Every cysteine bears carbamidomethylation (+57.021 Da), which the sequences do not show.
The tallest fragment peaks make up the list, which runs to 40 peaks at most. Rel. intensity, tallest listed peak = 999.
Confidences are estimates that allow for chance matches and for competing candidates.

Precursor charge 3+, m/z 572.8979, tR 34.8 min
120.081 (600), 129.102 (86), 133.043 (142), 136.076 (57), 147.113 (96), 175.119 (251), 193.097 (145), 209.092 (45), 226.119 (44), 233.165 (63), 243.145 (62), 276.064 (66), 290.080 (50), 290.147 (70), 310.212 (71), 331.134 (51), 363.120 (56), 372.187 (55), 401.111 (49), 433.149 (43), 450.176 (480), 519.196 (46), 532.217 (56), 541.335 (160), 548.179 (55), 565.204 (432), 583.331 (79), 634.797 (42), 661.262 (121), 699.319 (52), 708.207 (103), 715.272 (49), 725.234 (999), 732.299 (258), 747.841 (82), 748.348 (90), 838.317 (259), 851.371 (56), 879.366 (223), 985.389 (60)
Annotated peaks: y1 = 175.12, y2 = 290.15, y3 = 450.18, y4 = 565.20, y5 = 725.23, y5 2+ = 363.12, y6 = 838.32, y7 = 985.39, b2 = 243.15, b3 = 372.19, b4 = 532.22, b5 = 661.26, b5 2+ = 331.13, b6 = 732.30, b7 = 879.37, y3-NH3 = 433.15, y4-NH3 = 548.18, y5-NH3 = 708.21, b2-NH3 = 226.12, b6-NH3 = 715.27, a7 = 851.37, internal-CN[Deamidated] = 276.06, internal-EC = 290.08, Imm-F = 120.08, Imm-C(cam) = 133.04
Putative peptide: NKECEAFICN[Deamidated]CDR
Posterior probability: 0.99
Elemental formula: C67H105N21O26S3
Calculated monoisotopic mass: 1715.6702 Da
Intensity explained: 80%
Bond coverage: 11 of 12
Neutral mass: 1715.672 Da

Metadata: Biological source: Homo sapiens. Sample details: clinical group: histologically normal; time: adult; material: pancreas; extract: basic reversed-phase peptide fractionation; method: basic reversed-phase fractionation, LTQ Orbitrap Elite; fraction: 15. Digestion of the proteins employed trypsin. Peptide fragmentation: HCD.